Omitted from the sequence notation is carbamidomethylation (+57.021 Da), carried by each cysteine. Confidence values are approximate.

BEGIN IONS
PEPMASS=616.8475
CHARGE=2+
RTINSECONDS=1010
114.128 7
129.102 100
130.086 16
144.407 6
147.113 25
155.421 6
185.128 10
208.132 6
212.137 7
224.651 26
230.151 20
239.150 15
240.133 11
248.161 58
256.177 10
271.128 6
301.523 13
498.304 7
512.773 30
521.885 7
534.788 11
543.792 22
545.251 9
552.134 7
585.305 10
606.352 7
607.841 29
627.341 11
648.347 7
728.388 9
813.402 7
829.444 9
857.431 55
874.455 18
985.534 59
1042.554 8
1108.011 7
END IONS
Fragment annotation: [(147.113, "y1+ +K"), (248.161, "y2+ +T"), (606.352, "y5+ +TEK"), (256.177, "b2+ +VR"), (498.304, "b4+ +IE"), (627.341, "b5+ +E"), (728.388, "b6+ +T"), (857.431, "b7+ +E"), (985.534, "b8+ +K"), (543.792, "b9++ +T"), (129.102, "y1-H2O+"), (130.086, "y1-NH3+"), (230.151, "y2-H2O+"), (239.150, "b2-NH3+"), (534.788, "b9-H2O++"), (829.444, "a7+"), (607.841, "precursor-H2O++")]
Potential peptides:
#1 VRIEETEKTK: 99%
Modifications: none
Calculated monoisotopic mass: 1231.6772 Da
Error: +2.6 ppm
Explained intensity: 69%
Cleavages seen: 7 of 9
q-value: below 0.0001
Organism: Streptomyces peucetius
Precursor neutral mass: 1231.680 Da
Residues whose order the peaks leave open: V1-R2, I3-E4

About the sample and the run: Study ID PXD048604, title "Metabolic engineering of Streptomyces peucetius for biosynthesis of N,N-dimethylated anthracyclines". In terms of species, the sample is from Streptomyces peucetius subsp. caesius. For digestion, trypsin was used. Instrument = Q Exactive HF; fragmentation = HCD.